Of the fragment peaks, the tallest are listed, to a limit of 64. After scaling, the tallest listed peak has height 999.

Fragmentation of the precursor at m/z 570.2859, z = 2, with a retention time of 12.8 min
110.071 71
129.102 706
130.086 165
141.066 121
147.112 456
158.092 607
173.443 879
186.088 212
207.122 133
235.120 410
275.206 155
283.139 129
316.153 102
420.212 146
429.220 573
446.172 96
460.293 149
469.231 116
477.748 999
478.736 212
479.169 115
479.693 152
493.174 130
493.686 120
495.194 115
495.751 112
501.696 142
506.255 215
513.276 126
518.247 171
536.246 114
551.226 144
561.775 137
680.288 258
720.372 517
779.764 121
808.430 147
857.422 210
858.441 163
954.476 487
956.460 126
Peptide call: NAPHMENAKK [99%]
Chemical formula: C47H78N16O15S; Monoisotopic mass: 1138.5553 Da; Precursor mass error: +1.7 ppm; Intensity explained: 66%; Taxon: Fusobacterium nucleatum; Measured neutral mass: 1138.557 Da; Order taken from the database: N1-A2, M5-E6, N7-A8
Peak assignments:
m/z 110.07: imm H
m/z 129.10: y1-H2O
m/z 130.09: y1-NH3
m/z 147.11: y1
m/z 158.09: a2
m/z 186.09: b2
m/z 207.12: int. PH-CO
m/z 235.12: int. PH
m/z 275.21: y2
m/z 283.14: b3
m/z 420.21: y7-H2O++
m/z 429.22: y7++
m/z 446.17: int. MENA
m/z 460.29: y4
m/z 469.23: y8-NH3++
m/z 477.75: y8++
m/z 561.78: p-NH3++
m/z 680.29: b6
m/z 720.37: y6
m/z 857.42: y7
m/z 954.48: y8

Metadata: Sample species: Fusobacterium nucleatum subsp. nucleatum ATCC 23726. Recorded for this sample: strain: ATCC 23726. Digestion: trypsin. Fragment spectra were generated by HCD and measured on Orbitrap Fusion.